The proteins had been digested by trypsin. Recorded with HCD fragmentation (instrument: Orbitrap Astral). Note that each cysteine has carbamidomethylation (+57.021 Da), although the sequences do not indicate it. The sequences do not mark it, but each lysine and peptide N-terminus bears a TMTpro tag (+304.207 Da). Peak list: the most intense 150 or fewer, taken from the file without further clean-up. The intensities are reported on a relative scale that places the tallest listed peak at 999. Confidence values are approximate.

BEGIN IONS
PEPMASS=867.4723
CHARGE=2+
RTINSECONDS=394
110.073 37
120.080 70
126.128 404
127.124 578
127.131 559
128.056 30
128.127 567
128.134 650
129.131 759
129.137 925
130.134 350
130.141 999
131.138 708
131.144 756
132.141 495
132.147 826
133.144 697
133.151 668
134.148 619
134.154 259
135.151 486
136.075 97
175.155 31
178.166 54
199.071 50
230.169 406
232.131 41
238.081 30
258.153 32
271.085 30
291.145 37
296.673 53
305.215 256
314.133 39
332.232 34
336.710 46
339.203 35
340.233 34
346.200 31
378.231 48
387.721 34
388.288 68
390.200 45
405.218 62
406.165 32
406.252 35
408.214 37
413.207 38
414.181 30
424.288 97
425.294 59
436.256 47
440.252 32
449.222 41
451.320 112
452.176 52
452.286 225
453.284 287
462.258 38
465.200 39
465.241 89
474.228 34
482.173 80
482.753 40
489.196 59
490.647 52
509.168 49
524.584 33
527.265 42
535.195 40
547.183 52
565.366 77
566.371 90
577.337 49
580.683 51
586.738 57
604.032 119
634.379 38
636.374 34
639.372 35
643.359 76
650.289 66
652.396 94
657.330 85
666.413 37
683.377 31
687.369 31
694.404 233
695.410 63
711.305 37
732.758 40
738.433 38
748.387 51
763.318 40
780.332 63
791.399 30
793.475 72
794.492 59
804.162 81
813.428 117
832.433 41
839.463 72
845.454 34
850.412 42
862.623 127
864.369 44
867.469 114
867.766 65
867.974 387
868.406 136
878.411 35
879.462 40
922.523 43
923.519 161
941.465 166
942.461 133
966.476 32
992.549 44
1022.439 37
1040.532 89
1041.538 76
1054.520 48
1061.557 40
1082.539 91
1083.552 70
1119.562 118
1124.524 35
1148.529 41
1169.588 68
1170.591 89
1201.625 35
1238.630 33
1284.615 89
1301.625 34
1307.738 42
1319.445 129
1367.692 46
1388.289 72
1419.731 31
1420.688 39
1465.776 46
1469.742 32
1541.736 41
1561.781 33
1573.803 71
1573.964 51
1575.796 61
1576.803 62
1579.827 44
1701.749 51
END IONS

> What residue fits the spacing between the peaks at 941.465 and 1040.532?
Observed difference: 99.067. Matching residue: valine (V). Residue mass: 99.068.

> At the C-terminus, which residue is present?
K, lysine.

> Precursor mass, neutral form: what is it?
Applying (m/z − 1.00728) × 2 yields 1732.930 Da.

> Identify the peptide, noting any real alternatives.
FIEVECSNK (0.99)

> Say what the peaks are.
130.141 tag reporter | 129.137 tag reporter | 132.147 tag reporter | 129.131 tag reporter | 131.144 tag reporter | 131.138 tag reporter | 133.144 tag reporter | 133.151 tag reporter | 128.134 tag reporter | 134.148 tag reporter | 127.124 tag reporter | 128.127 tag reporter | 127.131 tag reporter | 132.141 tag reporter | 135.151 tag reporter | 126.128 tag reporter | 130.134 tag reporter | 134.154 tag reporter | 305.215 intact tag | 694.404 b(3) | 452.286 b(1) | 941.465 y(5) | 942.461 y(5) M+1 | 867.469 precursor^2 | 451.320 y(1) | 424.288 a(1) | 652.396 y(3) | 1082.539 b(6) | 1040.532 y(6) | 1170.591 b(7) M+1 | 565.366 b(2) | 1041.538 y(6) M+1 | 793.475 b(4) | 120.080 F immonium | 1083.552 b(6) M+1 | 1169.588 b(7) | 695.410 b(3) M+1 | 425.294 a(1) M+1 | 922.523 b(5) | 634.379 y(3)-H2O | 666.413 a(3)

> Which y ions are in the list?
y1, y3, y5 and y6.

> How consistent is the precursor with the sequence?
We calculate m/z 867.4730, so the error is -0.8 ppm.

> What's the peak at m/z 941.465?
Ion y(5) is the peak at m/z 941.465: the last 5 residues (ECSNK), charge 1+.